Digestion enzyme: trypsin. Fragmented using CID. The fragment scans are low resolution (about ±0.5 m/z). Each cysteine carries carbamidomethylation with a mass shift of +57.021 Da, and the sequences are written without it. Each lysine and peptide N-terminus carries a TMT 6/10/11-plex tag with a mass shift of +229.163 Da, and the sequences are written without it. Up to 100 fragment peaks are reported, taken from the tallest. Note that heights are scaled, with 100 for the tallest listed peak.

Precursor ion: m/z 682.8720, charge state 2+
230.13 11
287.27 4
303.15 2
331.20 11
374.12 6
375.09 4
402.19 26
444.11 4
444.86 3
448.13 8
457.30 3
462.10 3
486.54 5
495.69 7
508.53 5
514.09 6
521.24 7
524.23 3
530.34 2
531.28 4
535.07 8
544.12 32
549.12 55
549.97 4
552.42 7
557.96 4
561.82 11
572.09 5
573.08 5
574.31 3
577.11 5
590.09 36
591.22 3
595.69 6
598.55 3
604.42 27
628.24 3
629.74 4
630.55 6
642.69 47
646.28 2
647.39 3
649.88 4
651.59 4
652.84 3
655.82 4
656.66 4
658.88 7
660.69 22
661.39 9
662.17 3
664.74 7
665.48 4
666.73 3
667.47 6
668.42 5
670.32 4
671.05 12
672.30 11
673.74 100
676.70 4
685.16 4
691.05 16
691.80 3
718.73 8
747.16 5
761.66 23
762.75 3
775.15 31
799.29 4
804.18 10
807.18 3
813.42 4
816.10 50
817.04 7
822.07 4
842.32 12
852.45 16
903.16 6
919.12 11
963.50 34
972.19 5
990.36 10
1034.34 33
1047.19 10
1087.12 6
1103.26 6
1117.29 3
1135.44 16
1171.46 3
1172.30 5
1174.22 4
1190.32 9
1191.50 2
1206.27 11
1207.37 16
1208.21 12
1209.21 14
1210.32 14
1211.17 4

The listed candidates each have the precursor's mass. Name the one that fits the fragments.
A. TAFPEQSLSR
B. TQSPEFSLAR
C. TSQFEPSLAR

A: TAFPEQSLSR. b and y ions matched in the spectrum: 15 for A, 4 for B and 6 for C.

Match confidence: 99%
Explained peaks: a1 at 303.15, b1 at 331.20, a2 at 374.12, b2 at 402.19, y4-H2O at 444.11, y4 at 462.10, a3 at 521.24, b3-H2O at 531.28, b3 at 549.12, b3 13C at 549.97, y5-H2O at 572.09, y5-NH3 at 573.08, y5 at 590.09, y5 13C at 591.22, b4-H2O at 628.24, b4 at 646.28, parent-H2O(2+) at 673.74, b5 at 775.15, y7-NH3 at 799.29, y7 at 816.10, y7 13C at 817.04, b6 at 903.16, y8 at 963.50, b7 at 990.36, y9 at 1034.34, b9 at 1190.32, b9 13C at 1191.50